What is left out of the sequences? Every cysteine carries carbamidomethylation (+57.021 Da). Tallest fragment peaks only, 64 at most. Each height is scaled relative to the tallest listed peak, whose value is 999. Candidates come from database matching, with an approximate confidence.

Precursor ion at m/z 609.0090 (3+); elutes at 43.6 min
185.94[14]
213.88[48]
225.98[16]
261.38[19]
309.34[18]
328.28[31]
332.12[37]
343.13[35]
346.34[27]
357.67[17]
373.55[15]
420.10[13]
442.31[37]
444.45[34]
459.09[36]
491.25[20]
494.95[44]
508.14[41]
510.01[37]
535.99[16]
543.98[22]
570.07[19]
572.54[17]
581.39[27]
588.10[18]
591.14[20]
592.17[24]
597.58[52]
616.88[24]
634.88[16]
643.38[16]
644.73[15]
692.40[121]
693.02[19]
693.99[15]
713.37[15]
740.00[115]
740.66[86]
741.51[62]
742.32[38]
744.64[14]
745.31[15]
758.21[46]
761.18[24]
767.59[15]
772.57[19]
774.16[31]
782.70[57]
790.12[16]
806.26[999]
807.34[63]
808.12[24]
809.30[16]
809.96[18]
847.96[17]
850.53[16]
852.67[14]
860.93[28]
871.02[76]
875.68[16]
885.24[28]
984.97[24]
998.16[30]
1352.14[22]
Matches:
1) NVEVPISQLEKVLDNK | strong
Calculated monoisotopic mass: 1823.9993 Da
Matched intensity: 42%
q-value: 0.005
Source protein: Glutamine synthetase (C8U37_111101, A0A2T5IJL2)
Protein positions: 34-49
Taxon: Trichococcus patagoniensis
Stretches of unproven order: N1-V2, P5-S7, Q8-K16
What each peak is:
- 343.13: b3
- 442.31: b4
- 543.98: y9 2+
- 692.40: y12 2+
- 806.26: y14 2+

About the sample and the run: The sample was obtained from Trichococcus patagoniensis. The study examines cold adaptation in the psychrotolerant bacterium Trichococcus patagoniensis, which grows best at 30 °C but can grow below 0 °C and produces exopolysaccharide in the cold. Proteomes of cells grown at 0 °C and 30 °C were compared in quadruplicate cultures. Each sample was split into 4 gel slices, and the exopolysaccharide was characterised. Experimental condition: strain: DSM 18806T; material: cells; treatment: growth at 0 °C; extract: French press lysate, in-gel tryptic digest; fraction: gel slice c. Digestion protease: trypsin. Acquisition: CID on LTQ Orbitrap. Fragment m/z values are accurate only to about 0.5.